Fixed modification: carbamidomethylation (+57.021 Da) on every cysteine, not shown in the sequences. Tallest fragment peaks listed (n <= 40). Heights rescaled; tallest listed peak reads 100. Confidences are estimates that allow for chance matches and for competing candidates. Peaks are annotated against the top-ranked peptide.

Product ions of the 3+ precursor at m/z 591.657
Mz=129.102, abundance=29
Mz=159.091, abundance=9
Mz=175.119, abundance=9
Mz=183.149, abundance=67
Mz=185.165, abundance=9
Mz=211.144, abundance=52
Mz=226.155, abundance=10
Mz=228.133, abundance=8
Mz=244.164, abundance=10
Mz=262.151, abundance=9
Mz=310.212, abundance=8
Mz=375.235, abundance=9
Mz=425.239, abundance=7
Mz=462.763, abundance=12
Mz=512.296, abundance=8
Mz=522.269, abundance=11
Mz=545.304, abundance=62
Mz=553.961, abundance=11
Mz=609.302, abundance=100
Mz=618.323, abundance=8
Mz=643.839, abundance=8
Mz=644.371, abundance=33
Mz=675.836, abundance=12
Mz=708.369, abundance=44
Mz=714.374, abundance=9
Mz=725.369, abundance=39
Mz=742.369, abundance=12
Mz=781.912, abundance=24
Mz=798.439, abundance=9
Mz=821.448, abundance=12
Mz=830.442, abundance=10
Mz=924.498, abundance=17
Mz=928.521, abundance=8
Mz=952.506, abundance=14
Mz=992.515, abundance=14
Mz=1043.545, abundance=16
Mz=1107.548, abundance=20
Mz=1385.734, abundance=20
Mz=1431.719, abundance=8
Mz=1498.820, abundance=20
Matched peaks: 175.119 y1 +R, 262.151 y2 +S, 375.235 y3 +I, 522.269 y4 +M(+15.99), 609.302 y5 +S, 708.369 y6 +V, 821.448 y7 +L, 992.515 y9 +GN, 1107.548 y10 +D, 618.323 y11++ +K, 675.836 y12++ +D, 725.369 y13++ +V, 781.912 y14++ +I, 830.442 y15++ +P, 553.961 y15+++, 211.144 b2 +LP, 952.506 b9, 545.304 y5-CH4SO, 644.371 y6-CH4SO, 928.521 y9-CH4SO, 1043.545 y10-CH4SO, 643.839 y12-CH4SO++, 1385.734 y13-CH4SO, 1431.719 y13-H2O, 1498.820 y14-CH4SO, 798.439 y15-CH4SO++, 183.149 a2, 228.133 int NL, 310.212 int PIV, 425.239 int PIVD
Candidates:
  LPIVDKDGNLVSM(+15.99)ISR, probability 0.99
Modified residues: oxidation on M13 | Formula: C76H133N21O25S | Theoretical neutral mass: 1771.9502 Da | Intensity explained: 84% | Protein match: Inosine-5'-monophosphate dehydrogenase (SMACR_02848, A0A8S8ZTT4) | Protein positions: 217-232 | Stretches of unproven order: G8-N9

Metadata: Species: Sordaria macrospora. Conditions of this sample: strain: R19027 (wild type); genotype: wild type; genome: PRJNA391581; material: mycelium; time: 7 days; medium: BMM liquid medium; method: trypsin digestion, pH 8. Peptides were produced with trypsin as the protease.